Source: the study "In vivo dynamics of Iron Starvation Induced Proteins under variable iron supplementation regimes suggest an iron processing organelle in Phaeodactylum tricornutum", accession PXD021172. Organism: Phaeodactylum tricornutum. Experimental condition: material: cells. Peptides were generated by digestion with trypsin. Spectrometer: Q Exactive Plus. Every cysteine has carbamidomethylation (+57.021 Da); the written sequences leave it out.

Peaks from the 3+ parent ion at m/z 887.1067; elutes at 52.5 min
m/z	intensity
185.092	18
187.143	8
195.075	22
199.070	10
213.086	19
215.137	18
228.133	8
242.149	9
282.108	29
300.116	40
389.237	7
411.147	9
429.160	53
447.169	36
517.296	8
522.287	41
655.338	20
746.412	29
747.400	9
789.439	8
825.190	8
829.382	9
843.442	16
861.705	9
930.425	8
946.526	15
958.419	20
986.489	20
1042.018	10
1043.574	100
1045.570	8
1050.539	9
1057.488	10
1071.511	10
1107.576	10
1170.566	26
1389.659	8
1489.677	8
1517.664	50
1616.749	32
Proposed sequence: (ac)-STSEIQQDTAREEVPSLTQQIEK
Conf.: 90%
Mods: acetylation on the N-terminus; Theoretical neutral mass: 2658.2984 Da; Precursor mass error: -0.1 ppm; Backbone bonds with an ion: 9 of 22; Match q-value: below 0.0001; Source protein: G protein beta subunit (PHATRDRAFT_21897, B7G4U5); Location: 2-24; Precursor neutral mass: 2658.298 Da; Order not fixed by the main ion series: S1-E4, Q7-E13, S16-L17, T18-Q19, I21-K23
Assigned peaks: 185.092 = internal PS; 187.143 = internal LT-CO; 213.086 = b(2)-H2O; 215.137 = internal LT; 242.149 = internal IQ; 300.116 = b(3)-H2O; 389.237 = y(3); 429.160 = b(4)-H2O; 447.169 = b(4); 517.296 = y(4); 522.287 = y(9)++; 655.338 = internal PSLTQQ; 746.412 = y(6); 946.526 = y(8); 986.489 = y(17)++; 1042.018 = y(18)-NH3++; 1043.574 = y(9); 1050.539 = y(18)++; 1489.677 = a(13); 1517.664 = b(13); 1616.749 = b(14)